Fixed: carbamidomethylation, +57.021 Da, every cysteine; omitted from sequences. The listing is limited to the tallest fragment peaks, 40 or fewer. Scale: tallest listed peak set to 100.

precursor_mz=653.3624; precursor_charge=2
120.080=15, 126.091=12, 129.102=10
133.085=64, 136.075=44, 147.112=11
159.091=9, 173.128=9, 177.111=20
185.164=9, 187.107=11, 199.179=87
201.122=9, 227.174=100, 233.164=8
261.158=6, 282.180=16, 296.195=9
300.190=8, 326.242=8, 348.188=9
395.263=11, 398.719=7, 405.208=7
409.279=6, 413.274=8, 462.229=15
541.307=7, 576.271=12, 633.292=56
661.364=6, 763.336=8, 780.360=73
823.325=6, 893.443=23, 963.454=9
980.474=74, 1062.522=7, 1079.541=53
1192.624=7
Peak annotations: 147.112 [y1 +K]; 348.188 [y3 +NS]; 405.208 [y4 +G]; 462.229 [y5 +G]; 576.271 [y6 +N]; 633.292 [y7 +G]; 780.360 [y8 +F]; 893.443 [y9 +L]; 980.474 [y10 +S]; 1079.541 [y11 +V]; 1192.624 [y12 +L]; 227.174 [b2 +IL]; 326.242 [b3 +V]; 413.274 [b4 +S]; 129.102 [y1-H2O]; 763.336 [y8-NH3]; 963.454 [y10-NH3]; 1062.522 [y11-NH3]; 395.263 [b4-H2O]; 199.179 [a2]; 173.128 [int. SL-CO]; 187.107 [int. VS]; 201.122 [int. SL]; 233.164 [int. LF-CO]; 261.158 [int. LF]; 282.180 [int. LVS-H2O]; 300.190 [int. LVS]; 120.080 [imm(F)]
Proposed peptide: ILVSLFGNGGNSK - 99%
Chemical formula: C58H96N16O18; Theoretical neutral mass: 1304.7089 Da; Share of listed intensity explained: 77%; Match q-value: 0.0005; Neutral mass: 1304.710 Da; Stretches of unproven order: N11-S12

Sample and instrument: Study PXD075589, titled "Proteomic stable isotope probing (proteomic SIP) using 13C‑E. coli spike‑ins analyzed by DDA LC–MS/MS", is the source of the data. Experimental condition: organism: mouse gut microbiome with Escherichia coli spike-in; material: feces peptides spiked with E. coli peptides; treatment: 13C-labeled E. coli peptide spike-in; dose: 50 atom% 13C. Proteolysis was carried out with trypsin. Instrument: Orbitrap Fusion, HCD.